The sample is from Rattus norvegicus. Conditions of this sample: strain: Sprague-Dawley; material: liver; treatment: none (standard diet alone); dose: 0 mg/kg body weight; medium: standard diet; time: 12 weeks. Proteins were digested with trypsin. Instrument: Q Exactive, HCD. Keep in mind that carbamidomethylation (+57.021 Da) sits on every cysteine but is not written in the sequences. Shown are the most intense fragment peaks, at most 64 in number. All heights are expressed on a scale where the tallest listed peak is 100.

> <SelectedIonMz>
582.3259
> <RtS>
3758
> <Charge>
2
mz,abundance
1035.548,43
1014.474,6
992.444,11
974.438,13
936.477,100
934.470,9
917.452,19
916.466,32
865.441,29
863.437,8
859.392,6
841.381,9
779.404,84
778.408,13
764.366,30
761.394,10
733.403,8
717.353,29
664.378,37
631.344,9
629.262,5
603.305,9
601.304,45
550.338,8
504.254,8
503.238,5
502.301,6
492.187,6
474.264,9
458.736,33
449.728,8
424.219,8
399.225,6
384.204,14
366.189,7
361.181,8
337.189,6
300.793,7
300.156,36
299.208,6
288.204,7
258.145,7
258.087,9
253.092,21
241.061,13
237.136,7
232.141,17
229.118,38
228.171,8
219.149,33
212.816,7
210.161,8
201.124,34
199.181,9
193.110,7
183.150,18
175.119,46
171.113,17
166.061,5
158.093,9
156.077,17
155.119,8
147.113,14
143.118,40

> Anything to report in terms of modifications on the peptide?
No reportable modification.

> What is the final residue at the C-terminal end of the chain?
R, that is, arginine.

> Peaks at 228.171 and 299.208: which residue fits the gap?
Difference 71.037, in line with alanine (A) (residue mass 71.037).

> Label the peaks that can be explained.
175.119	y1
502.301	y4
631.344	y5
778.408	y6
865.441	y7
936.477	y8
1035.548	y9
228.171	b2
299.208	b3
158.093	y1-NH3
424.219	y7-H2O++
210.161	b2-H2O
258.145	int VAS

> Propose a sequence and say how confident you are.
KVASFEEVVR (confidence 99%)

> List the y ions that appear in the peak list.
y1, y4, y5, y6, y7, y8 and y9.

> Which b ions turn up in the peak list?
b2 and b3.

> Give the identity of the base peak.
Ion y8 is the peak at m/z 936.477: the last 8 residues (ASFEEVVR), charge 1+.